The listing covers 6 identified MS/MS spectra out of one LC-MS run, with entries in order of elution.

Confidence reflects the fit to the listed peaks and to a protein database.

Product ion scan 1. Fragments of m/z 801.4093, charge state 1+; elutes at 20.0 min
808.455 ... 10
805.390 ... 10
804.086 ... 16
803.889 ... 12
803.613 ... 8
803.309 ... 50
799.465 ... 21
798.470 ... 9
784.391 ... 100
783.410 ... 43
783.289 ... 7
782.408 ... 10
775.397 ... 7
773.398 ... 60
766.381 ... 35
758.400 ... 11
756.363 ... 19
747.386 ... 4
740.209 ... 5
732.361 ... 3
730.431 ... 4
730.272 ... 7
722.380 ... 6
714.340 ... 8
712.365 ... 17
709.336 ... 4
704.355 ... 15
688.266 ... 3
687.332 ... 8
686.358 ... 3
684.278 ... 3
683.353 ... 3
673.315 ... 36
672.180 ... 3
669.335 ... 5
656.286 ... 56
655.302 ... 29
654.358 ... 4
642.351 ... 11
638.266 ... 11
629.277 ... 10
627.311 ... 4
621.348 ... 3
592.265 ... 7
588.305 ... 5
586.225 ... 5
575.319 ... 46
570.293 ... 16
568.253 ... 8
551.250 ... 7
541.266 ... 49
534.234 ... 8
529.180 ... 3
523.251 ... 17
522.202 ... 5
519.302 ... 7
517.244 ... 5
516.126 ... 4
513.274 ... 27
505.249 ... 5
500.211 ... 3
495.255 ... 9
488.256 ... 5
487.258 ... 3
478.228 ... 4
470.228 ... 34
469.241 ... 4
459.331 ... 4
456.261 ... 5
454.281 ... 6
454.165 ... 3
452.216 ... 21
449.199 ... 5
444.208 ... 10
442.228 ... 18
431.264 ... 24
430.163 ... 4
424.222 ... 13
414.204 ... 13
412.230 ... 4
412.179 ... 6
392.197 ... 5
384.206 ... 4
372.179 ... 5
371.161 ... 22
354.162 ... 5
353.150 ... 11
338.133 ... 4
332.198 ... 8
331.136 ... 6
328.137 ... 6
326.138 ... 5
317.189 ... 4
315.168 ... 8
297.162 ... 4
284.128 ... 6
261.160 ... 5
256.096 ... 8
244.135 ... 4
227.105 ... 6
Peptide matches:
1) PEGSVANK, 99%
Modifications: none
Mass error: -1.0 ppm
Protein: Ras GTPase-activating protein-binding protein 1 (G3BP1, Q13283)
Location: 116-123
Protein's organism: Homo sapiens
Residues whose order the peaks leave open: none
Peaks accounted for: 227.105 is b2; 244.135 is internal-GSV; 261.160 is y2; 284.128 is b3; 315.168 is internal-GSVA; 332.198 is y3; 353.150 is b4-H2O; 371.161 is b4; 431.264 is y4; 442.228 is a5; 452.216 is b5-H2O; 470.228 is b5; 513.274 is a6; 523.251 is b6-H2O; 541.266 is b6; 575.319 is y6; 627.311 is a7; 638.266 is b7-NH3; 655.302 is b7; 686.358 is y7-H2O; 687.332 is y7-NH3; 704.355 is y7; 783.410 is parent-H2O; 784.391 is parent-NH3

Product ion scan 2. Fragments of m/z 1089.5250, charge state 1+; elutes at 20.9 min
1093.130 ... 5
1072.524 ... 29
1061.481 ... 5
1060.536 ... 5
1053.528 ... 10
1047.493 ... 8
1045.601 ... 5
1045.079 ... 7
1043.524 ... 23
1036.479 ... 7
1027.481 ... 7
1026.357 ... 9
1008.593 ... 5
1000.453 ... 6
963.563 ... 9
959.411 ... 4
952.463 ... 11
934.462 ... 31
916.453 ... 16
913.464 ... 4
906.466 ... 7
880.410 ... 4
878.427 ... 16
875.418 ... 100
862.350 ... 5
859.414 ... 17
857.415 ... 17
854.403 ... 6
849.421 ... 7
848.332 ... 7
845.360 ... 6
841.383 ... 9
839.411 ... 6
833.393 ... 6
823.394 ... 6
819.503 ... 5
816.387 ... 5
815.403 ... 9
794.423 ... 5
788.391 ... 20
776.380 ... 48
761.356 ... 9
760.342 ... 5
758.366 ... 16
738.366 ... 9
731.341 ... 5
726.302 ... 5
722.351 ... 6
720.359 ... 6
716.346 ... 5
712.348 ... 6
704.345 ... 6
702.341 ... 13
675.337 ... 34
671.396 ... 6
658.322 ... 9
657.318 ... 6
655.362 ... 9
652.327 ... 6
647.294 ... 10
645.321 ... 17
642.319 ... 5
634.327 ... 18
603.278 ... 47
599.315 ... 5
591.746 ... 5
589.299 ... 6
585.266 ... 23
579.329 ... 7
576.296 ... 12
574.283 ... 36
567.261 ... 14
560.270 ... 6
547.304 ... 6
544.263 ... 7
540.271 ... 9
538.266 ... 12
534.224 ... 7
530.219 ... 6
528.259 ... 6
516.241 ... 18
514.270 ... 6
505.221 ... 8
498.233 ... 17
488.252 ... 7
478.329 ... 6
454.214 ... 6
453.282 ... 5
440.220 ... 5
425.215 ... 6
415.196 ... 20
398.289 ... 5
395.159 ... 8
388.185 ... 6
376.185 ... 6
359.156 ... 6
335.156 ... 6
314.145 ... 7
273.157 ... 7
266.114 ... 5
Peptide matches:
1) VDSGKSTTTGH, 99%
Modifications: none
Mass error: +7.3 ppm
Residues whose order the peaks leave open: V1-D2, T9-G10
Peaks accounted for: 273.157 is internal-SGK; 314.145 is y3; 359.156 is b4; 388.185 is internal-DSGK; 415.196 is y4; 498.233 is y5-H2O; 516.241 is y5; 574.283 is b6; 585.266 is y6-H2O; 603.278 is y6; 657.318 is b7-H2O; 658.322 is b7-NH3; 675.337 is b7; 758.366 is b8-H2O; 776.380 is b8; 788.391 is y8; 857.415 is y9-H2O; 859.414 is b9-H2O; 875.418 is y9; 906.466 is a10; 916.453 is b10-H2O; 934.462 is b10

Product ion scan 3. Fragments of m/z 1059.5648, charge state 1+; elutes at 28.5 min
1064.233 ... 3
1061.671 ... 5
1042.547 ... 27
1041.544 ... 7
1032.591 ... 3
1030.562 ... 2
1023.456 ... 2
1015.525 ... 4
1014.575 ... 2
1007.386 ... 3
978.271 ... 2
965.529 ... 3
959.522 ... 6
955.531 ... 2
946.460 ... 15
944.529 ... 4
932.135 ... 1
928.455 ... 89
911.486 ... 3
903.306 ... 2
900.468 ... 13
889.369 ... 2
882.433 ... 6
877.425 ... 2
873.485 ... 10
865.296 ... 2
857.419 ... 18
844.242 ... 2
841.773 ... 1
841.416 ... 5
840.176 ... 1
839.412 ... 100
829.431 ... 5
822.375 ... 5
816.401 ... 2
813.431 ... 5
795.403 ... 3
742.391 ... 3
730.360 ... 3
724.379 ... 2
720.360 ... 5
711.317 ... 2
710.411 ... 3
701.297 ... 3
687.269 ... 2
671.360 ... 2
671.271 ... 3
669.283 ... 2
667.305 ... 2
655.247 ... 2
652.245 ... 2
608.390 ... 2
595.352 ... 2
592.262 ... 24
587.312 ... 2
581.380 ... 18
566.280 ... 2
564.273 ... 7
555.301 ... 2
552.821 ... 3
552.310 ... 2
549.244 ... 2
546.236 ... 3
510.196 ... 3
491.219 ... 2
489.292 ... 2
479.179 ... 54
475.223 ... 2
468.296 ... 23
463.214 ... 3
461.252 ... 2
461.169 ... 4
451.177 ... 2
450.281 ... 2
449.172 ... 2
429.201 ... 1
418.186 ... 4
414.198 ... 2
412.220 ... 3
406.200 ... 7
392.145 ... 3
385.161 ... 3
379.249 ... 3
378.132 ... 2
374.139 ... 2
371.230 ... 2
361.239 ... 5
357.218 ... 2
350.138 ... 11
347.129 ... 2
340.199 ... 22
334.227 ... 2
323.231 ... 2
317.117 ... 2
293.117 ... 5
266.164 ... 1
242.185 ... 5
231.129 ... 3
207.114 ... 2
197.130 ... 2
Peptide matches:
1) DAYELKHAL, 99%
Modifications: none
Mass error: +16.9 ppm
Protein: Annexin A5 (ANXA5, P08758)
Location: 92-100
Protein's organism: Homo sapiens
Residues whose order the peaks leave open: none
Peaks accounted for: 242.185 is internal-LK; 266.164 is internal-KH; 293.117 is internal-YE; 340.199 is y3; 350.138 is b3; 371.230 is internal-ELK; 379.249 is internal-LKH; 406.200 is internal-YEL; 450.281 is y4-H2O; 451.177 is a4; 461.169 is b4-H2O; 468.296 is y4; 479.179 is b4; 564.273 is a5; 581.380 is y5; 592.262 is b5; 720.360 is b6; 829.431 is a7; 839.412 is b7-H2O; 857.419 is b7; 873.485 is y7; 900.468 is a8; 928.455 is b8; 944.529 is y8; 1041.544 is parent-H2O

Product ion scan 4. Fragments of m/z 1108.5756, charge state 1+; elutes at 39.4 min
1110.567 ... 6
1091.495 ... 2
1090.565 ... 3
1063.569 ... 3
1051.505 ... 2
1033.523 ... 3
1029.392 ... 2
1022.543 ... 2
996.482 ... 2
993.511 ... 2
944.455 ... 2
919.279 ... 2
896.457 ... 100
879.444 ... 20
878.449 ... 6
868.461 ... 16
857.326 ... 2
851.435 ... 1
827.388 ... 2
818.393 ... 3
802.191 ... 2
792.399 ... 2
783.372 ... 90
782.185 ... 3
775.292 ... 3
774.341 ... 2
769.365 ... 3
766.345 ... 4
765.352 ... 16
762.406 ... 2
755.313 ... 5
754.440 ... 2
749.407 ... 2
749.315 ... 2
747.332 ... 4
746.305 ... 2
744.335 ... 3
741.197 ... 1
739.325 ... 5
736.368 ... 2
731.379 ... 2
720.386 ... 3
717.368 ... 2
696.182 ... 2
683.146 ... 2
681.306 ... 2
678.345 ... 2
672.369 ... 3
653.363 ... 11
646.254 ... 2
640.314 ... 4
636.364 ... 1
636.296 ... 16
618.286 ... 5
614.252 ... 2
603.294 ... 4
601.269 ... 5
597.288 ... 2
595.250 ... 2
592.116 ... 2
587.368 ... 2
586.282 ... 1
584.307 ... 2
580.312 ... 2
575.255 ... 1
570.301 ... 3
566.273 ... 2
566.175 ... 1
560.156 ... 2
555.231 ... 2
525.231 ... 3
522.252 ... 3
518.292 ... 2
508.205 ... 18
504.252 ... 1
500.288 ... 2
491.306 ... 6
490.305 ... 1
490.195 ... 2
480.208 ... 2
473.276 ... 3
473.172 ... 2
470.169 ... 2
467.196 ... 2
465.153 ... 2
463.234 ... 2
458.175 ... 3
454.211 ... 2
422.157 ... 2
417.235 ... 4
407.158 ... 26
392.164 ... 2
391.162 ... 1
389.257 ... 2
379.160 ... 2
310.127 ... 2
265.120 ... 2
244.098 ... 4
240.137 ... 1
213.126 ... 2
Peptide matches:
1) NEYTKFIPP, 99%
Modifications: none
Mass error: +7.5 ppm
Protein: [Pyruvate dehydrogenase [acetyl-transferring]]-phosphatase 1, mitochondrial (PDP1, Q9P0J1)
Location: 379-387
Protein's organism: Homo sapiens
Residues whose order the peaks leave open: N1-E2
Peaks accounted for: 213.126 is y2; 244.098 is b2; 265.120 is internal-YT; 379.160 is a3; 389.257 is internal-KFI; 407.158 is b3; 473.276 is y4; 480.208 is a4; 490.195 is b4-H2O; 490.305 is internal-TKFI; 508.205 is b4; 522.252 is internal-EYTK; 618.286 is b5-H2O; 636.296 is b5; 765.352 is b6-H2O; 766.345 is b6-NH3; 783.372 is b6; 868.461 is a7; 878.449 is b7-H2O; 879.444 is b7-NH3; 896.457 is b7; 993.511 is b8; 1090.565 is parent-H2O

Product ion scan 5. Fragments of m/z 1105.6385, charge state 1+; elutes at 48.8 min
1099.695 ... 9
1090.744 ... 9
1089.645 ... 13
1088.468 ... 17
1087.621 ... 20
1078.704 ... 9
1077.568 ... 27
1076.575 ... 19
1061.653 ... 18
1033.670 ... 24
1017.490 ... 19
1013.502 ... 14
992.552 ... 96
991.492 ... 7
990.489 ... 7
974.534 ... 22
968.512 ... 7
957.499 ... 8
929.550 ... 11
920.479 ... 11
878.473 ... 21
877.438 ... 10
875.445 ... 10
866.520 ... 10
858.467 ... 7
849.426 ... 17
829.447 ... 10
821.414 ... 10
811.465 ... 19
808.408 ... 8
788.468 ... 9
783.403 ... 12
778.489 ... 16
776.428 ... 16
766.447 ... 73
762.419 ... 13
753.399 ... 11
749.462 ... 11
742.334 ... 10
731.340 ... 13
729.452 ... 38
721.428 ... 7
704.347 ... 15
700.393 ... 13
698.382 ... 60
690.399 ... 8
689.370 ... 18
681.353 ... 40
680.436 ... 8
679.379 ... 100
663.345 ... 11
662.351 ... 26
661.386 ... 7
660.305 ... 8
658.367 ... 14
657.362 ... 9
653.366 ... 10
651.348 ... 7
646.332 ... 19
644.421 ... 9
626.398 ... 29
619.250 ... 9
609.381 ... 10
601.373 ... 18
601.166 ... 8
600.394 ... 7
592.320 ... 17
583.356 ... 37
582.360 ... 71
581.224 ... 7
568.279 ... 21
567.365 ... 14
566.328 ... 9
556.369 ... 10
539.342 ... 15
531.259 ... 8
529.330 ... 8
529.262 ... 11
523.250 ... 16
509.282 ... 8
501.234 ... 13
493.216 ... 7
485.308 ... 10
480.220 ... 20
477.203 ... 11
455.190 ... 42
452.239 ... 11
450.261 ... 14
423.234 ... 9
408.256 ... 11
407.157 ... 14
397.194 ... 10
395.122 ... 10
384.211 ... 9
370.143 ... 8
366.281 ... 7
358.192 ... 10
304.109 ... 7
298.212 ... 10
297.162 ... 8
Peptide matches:
1) LLAERDLYL, 99%
Modifications: none
Mass error: +12.0 ppm
Protein: Protein-glutamine gamma-glutamyltransferase 2 (TGM2, P21980)
Location: 576-584
Protein's organism: Homo sapiens
Residues whose order the peaks leave open: L2-A3
Peaks accounted for: 298.212 is b3; 408.256 is y3; 566.328 is b5-NH3; 583.356 is b5; 662.351 is y5-NH3; 663.345 is y5-NH3 iso1; 679.379 is y5; 681.353 is b6-NH3; 698.382 is b6; 808.408 is y6; 811.465 is b7; 957.499 is b8-NH3; 974.534 is b8; 992.552 is y8; 1087.621 is parent-H2O

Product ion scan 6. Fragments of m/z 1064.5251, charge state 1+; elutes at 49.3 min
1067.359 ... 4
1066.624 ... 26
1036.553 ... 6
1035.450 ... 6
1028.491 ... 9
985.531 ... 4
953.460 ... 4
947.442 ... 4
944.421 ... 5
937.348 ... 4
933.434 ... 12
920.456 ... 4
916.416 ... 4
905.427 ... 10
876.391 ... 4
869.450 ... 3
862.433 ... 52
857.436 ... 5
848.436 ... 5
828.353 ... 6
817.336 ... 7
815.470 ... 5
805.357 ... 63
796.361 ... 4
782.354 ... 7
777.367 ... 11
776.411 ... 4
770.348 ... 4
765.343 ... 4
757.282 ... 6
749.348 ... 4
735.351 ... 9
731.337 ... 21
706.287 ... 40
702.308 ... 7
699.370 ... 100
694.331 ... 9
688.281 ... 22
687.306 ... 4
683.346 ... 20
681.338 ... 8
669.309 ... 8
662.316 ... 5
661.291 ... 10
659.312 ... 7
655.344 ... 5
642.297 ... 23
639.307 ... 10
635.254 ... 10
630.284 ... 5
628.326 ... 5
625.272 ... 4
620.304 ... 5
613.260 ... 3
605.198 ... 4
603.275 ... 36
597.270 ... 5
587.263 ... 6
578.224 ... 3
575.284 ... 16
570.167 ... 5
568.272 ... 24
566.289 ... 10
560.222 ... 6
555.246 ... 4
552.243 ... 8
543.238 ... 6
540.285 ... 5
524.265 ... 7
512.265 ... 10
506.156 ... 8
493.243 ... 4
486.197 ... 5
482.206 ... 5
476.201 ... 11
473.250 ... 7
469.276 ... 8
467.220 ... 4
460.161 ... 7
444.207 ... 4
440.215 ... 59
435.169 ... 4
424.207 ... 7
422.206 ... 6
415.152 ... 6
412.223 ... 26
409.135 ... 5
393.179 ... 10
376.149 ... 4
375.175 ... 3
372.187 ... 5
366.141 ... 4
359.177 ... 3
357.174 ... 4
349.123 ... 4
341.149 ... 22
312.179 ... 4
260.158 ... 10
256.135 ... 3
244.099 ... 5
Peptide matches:
1) AMYPDQVQL, 99%
Modifications: none
Mass error: +16.0 ppm
Protein: F-box only protein 21 (FBXO21, O94952)
Location: 417-425
Protein's organism: Homo sapiens
Residues whose order the peaks leave open: A1-M2, P4-D5
Peaks accounted for: 260.158 is y2; 341.149 is internal-PDQ; 366.141 is b3; 376.149 is internal-YPD; 440.215 is internal-PDQV; 469.276 is y4-H2O; 560.222 is b5-H2O; 568.272 is internal-PDQVQ; 578.224 is b5; 681.338 is y6-H2O; 688.281 is b6-H2O; 699.370 is y6; 706.287 is b6; 777.367 is a7; 805.357 is b7; 862.433 is y7; 905.427 is a8; 916.416 is b8-NH3; 933.434 is b8

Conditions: Biological source: Homo sapiens. Sample details: material: pancreatic islets; clinical group: non-diabetic donor; treatment: none (untreated); extract: HLA class I-bound peptides (W6/32 immunoprecipitation). Measurement was carried out with no protease digestion. Instrument | timsTOF SCP.